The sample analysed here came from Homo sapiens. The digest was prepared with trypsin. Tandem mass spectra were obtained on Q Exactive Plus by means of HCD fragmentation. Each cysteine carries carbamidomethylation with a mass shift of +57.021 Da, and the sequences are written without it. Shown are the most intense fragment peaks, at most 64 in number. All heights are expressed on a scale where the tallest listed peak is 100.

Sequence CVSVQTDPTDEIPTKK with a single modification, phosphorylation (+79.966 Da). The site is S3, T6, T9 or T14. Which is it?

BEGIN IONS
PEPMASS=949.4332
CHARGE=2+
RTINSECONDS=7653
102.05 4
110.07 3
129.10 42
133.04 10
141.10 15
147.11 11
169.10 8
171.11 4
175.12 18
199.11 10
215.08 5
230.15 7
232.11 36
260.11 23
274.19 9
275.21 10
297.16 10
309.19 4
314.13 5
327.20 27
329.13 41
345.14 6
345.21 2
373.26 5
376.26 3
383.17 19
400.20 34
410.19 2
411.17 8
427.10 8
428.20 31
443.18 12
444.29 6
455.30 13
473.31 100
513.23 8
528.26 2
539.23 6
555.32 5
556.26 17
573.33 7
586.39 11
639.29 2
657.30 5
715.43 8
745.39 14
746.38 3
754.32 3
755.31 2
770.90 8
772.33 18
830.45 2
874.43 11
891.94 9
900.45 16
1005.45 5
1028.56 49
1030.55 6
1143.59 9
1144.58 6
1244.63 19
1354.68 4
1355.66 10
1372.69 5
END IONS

Modification at S3 explains b3 at 427.10, y11 at 1244.63 and y12 at 1372.69; modification at T6 does not. y9 at 1028.56, y10 at 1143.59 and y11 at 1244.63: consistent with S3, not with T9. Looking at y4 at 473.31, y9 at 1028.56 and y11 at 1244.63, the match is with S3, not with T14. Site: S3. Peptide: CVS(ph)VQTDPTDEIPTKK.

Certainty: confident
Peak identities: imm E 102.05, y1-H2O 129.10, a1 133.04, y1 147.11, int. PT-CO 171.11, int. PT 199.11, int. TK 230.15, a2 232.11, b2 260.11, y2 275.21, int. PTK-H2O 309.19, int. TDP 314.13, int. PTK 327.20, b3-H3PO4 329.13, int. QTD 345.14, y3 376.26, b3 427.10, b4-H3PO4 428.20, int. PTDE 443.18, y4-H2O 455.30, y4 473.31, b5-H3PO4 556.26, y5 586.39, b6-H3PO4 657.30, y6 715.43, y14-H3PO4^2 770.90, b7-H3PO4 772.33, y7 830.45, parent-H3PO4^2 900.45, y9 1028.56, y10 1143.59, y11 1244.63, y12-H2O 1354.68, y12-NH3 1355.66, y12 1372.69